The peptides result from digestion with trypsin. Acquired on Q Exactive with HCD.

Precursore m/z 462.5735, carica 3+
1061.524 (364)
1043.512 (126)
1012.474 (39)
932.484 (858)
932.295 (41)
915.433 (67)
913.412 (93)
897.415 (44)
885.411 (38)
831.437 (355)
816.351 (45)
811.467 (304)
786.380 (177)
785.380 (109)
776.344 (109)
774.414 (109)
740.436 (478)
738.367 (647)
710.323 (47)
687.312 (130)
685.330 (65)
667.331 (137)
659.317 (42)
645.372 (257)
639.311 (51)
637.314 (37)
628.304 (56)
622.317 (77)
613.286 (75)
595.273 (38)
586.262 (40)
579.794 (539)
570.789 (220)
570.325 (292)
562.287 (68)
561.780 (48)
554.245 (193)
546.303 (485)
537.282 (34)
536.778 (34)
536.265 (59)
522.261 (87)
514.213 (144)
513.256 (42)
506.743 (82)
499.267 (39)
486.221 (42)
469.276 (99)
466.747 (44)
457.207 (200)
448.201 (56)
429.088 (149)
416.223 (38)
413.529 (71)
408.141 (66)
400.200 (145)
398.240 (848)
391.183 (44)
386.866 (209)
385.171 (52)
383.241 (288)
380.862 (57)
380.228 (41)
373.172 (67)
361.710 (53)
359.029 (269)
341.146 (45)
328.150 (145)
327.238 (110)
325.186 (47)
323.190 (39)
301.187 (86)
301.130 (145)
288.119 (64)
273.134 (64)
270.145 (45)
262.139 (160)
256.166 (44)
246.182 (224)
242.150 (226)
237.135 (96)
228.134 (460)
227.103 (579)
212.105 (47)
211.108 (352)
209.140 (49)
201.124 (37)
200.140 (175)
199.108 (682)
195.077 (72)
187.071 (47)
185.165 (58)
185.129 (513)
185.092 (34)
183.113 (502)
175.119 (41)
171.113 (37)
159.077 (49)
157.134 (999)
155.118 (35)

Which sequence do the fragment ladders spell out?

Charge 3+ and m/z 462.5735 put the neutral mass of the precursor at 1384.699 Da.

Reading from the C-terminal end, the y series starts at water plus a proton (19.018):
y2 246.182: +227.164 = a gap, perhaps K + V
y3 383.241: +137.059 = H
y4 546.303: +163.062 = Y
y5 645.372: +99.069 = V
y6 774.414: +129.042 = E
y7 831.437: +57.023 = G
y8 932.484: +101.047 = T
y9 1061.524: +129.040 = E
Step from the final y ion to the whole peptide (MH+): 324.18 = an unread stretch

b-ion series, N-terminus onward, starting at 1.007 (a proton):
b2 228.134: +227.127 = a gap, perhaps A + R, or L/I + N, or Q + V
b3 325.186: +97.052 = P

These steps get as far as (227.127 Da)PETGEVYH(227.164 Da), leaving the gaps open.

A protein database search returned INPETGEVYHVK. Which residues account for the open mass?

227.127 Da is IN, whose residues add up to 227.127.
227.164 Da is VK, whose residues add up to 227.163.
Peptide mass: 1384.699 Da (calculated).

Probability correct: 99%
Annotated peaks: a2 at 200.140 | b2-NH3 at 211.108 | b2 at 228.134 | y2 at 246.182 | internal-ETG at 288.119 | y5++ at 323.190 | b3 at 325.186 | internal-PET at 328.150 | internal-NPE at 341.146 | y3 at 383.241 | internal-PETG at 385.171 | y10+++ at 386.866 | internal-VYH at 400.200 | y7++ at 416.223 | y8++ at 466.747 | internal-VYHV at 499.267 | internal-PETGE at 514.213 | y9-H2O++ at 522.261 | y4 at 546.303 | y10-H2O++ at 570.789 | y10++ at 579.794 | b6-NH3 at 595.273 | internal-PETGEV at 613.286 | y11-NH3++ at 628.304 | y5 at 645.372 | y6 at 774.414 | y7 at 831.437 | y8 at 932.484 | y9-H2O at 1043.512 | y9 at 1061.524
Probable co-eluting peptide: AIALYEDK (2+, m/z 461.75): b2 at 185.129 | b3 at 256.166 | y2 at 262.139 | y3 at 391.183 | y4 at 554.245 | y5 at 667.331 | y6 at 738.367